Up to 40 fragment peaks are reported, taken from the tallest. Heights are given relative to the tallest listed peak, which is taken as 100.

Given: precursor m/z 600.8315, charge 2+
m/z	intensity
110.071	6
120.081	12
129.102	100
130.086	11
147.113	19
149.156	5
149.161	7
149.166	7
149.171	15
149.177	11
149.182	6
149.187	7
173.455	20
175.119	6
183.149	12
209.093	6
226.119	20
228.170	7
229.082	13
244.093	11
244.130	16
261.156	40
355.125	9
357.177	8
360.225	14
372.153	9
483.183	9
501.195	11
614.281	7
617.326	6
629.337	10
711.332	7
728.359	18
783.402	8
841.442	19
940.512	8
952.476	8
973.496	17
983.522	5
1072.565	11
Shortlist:
- KVEQDQIVNK [0.99]
Elemental formula: C51H89N15O18; Theoretical neutral mass: 1199.6510 Da; Intensity explained: 58%; Bonds covered: 6 of 9; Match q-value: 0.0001; Organism: Fusobacterium nucleatum; Neutral mass: 1199.648 Da; Residues whose order the peaks leave open: E3-Q6
What each peak is:
y1 147.113
y2 261.156
y3 360.225
y8 973.496
y9 1072.565
b2 228.170
b6 728.359
b7 841.442
b8 940.512
y1-18 129.102
y1-17 130.086
y2-17 244.130
b6-17 711.332
internal VEQ 357.177
internal QDQ 372.153
internal EQDQ 501.195

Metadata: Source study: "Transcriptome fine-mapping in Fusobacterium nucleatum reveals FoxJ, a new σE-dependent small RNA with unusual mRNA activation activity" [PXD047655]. The biological material was derived from Fusobacterium nucleatum subsp. nucleatum ATCC 23726. Recorded for this sample: strain: ATCC 23726; material: cells; genome: NZ_CP028109.1. Cleavage enzyme: trypsin. Fragment spectra were generated by HCD and measured on Orbitrap Fusion.